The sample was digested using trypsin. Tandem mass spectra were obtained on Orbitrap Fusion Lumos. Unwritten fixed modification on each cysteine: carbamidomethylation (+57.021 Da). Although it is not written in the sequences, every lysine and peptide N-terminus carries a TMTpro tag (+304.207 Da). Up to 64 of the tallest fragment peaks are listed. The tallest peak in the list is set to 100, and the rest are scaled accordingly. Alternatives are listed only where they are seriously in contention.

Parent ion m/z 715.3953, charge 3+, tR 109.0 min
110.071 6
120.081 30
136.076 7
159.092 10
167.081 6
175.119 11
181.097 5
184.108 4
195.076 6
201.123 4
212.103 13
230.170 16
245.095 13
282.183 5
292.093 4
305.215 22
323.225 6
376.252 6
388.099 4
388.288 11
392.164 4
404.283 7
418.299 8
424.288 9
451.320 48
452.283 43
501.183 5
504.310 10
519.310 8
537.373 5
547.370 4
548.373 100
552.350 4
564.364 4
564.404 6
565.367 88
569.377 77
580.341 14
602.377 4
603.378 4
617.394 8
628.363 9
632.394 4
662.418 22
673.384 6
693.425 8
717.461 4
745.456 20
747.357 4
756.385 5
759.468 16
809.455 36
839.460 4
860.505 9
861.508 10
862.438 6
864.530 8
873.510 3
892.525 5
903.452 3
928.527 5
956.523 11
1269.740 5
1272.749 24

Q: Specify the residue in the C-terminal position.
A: Lysine, i.e. K.

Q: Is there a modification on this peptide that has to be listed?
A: Yes. On the peptide: oxidation on M4.

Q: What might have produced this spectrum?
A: FLPM[Oxidation]FLSDNPNPK
Match probability: 0.99

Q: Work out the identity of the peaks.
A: 120.081 imm F, 184.108 internal-NP-CO, 201.123 internal-LS, 212.103 internal-NP, 245.095 internal-PM[Oxidation], 305.215 cleaved tag, 392.164 internal-PM[Oxidation]F, 424.288 a1, 451.320 y1, 452.283 b1, 537.373 a2, 548.373 y2, 565.367 b2, 662.418 b3, 745.456 b4-CH4SO, 759.468 y4, 809.455 b4, 873.510 y5, 892.525 b5-CH4SO, 928.527 a5, 956.523 b5

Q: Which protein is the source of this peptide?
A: NPC intracellular cholesterol transporter 1 (Npc1, O35604), residues 998 to 1010.

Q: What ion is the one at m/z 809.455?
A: Ion: b4. m/z: 809.455. Corresponds to the first 4 residues (FLPM), charge 1+.

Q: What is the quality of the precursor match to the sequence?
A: Since the calculated m/z is 715.3950, the error works out to +0.4 ppm.

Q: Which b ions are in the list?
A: b1, b2, b3, b4 and b5.